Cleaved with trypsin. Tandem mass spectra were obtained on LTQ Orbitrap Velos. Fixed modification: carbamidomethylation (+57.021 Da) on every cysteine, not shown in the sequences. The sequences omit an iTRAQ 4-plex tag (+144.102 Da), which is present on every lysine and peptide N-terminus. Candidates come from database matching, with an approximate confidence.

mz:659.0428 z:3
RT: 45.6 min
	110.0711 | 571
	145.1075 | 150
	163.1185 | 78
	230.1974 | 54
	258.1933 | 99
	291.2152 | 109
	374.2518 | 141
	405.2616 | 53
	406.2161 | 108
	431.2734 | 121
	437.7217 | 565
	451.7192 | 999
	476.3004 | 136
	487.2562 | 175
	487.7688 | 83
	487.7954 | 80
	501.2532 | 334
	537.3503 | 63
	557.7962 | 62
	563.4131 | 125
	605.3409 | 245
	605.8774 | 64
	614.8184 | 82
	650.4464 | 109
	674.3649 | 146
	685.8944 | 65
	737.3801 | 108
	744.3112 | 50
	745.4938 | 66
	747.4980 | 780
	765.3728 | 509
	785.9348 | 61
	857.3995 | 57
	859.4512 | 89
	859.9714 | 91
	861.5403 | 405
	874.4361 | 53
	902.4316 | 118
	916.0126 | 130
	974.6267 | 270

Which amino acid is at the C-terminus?
Lysine, i.e. K.

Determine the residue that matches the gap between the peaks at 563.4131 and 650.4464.
That is a gap of 87.0333, so it matches serine (S) (residue mass 87.0320).

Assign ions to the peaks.
110.07,imm. H
230.20,a1
258.19,b1
291.22,y1
374.25,y4(2+)
405.26,b2
431.27,y5(2+)
451.72,b6(2+)
476.30,b3
501.25,b7(2+)
537.35,y7(2+)
557.80,b8(2+)
563.41,y2
605.34,b4
605.88,y8(2+)
614.82,b9(2+)
650.45,y3
685.89,y9(2+)
737.38,a5
747.50,y4
765.37,b5
785.93,y11(2+)
861.54,y5
874.44,a6
902.43,b6
974.63,y6

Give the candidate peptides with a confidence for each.
1) LFAECHVINPSKK (prob. 99%)

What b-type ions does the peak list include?
b1, b2, b3, b4, b5, b6, b7, b8 and b9.